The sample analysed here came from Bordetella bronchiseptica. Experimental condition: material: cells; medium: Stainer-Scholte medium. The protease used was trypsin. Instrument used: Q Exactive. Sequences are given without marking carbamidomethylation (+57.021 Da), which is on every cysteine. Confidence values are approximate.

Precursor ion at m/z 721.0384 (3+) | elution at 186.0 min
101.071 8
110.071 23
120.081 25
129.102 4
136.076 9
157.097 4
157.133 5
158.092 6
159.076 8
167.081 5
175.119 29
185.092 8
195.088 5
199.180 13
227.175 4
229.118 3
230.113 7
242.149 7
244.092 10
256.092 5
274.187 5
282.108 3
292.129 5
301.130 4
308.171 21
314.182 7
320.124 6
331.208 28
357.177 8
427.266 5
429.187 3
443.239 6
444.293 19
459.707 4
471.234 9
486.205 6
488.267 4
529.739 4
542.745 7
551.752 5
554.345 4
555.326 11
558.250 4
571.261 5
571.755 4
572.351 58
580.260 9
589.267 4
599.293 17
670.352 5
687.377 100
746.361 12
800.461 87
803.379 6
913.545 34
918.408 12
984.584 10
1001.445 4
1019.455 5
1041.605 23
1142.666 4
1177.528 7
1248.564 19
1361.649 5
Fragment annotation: y6 at 687.377, y7 at 800.461, y5 at 572.351, y8 at 913.545, y1 at 175.119, y3 at 331.208, F immonium at 120.081, y10 at 1041.605, H immonium at 110.071, b3 at 308.171, y4 at 444.293, b12 at 1248.564, b5 at 599.293, int(LI-CO) at 199.180, b8 at 918.408, b6 at 746.361, y5-NH3 at 555.326, y9 at 984.584, int(DQ) at 244.092, b4 at 471.234, b11-H2O(2+) at 580.260, Y immonium at 136.076, int(IDQ) at 357.177, int(TG) at 159.076, Q immonium at 101.071, int(QL) at 242.149, y3-NH3 at 314.182, int(TGA) at 230.113, b11 at 1177.528, int(GHYQ) at 486.205, y1-NH3 at 158.092, int(FGD) at 320.124, a4 at 443.239, b7 at 803.379, y2 at 274.187, int(YQ) at 292.129, b9 at 1019.455, int(GH) at 195.088, b10-H2O(2+) at 551.752, y4-NH3 at 427.266, b13 at 1361.649, y6-NH3 at 670.352, int(LI) at 227.175, int(GV) at 157.097, int(HY) at 301.130, b9-H2O at 1001.445, int(GV-CO) at 129.102, b8(2+) at 459.707, b11(2+) at 589.267, int(ID) at 229.118, int(HYQ) at 429.187
Peptide: LGHYQFGDTTGALIDQLGVR
Chance of being right: 99%
Molecular formula: C96H149N27O30; Matched intensity: 92%; Bond coverage: 17 of 19; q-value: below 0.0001; Source protein: Alkyl hydroperoxide reductase C (L490_3592, A0ABR4RPL5); Organism: Bordetella bronchiseptica; Order not shown by the fragments: L1-H3